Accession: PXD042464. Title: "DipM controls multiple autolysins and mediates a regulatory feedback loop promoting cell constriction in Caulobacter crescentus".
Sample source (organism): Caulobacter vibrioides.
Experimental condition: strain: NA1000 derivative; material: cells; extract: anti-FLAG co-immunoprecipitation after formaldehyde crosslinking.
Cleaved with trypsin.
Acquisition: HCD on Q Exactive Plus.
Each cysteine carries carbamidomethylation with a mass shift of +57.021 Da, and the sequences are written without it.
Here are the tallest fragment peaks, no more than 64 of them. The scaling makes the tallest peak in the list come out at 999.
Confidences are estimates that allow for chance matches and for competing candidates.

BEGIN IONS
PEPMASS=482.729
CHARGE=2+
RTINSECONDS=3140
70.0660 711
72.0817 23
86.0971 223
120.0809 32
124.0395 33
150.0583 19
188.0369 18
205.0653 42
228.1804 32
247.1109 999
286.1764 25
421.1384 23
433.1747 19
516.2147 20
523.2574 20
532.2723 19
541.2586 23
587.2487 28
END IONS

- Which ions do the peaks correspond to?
  y_1 = 150.0583; y_2 = 247.1109; b_2 = 205.0653; b_4 = 421.1384; b_5-H2O = 516.2147; b_6-CH4SO = 541.2586; b_6-H2O = 587.2487; int. TLA = 286.1764; Imm-P = 70.0660; Imm-L/I = 86.0971

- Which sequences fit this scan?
  - GM(ox)DTLALPM (99%)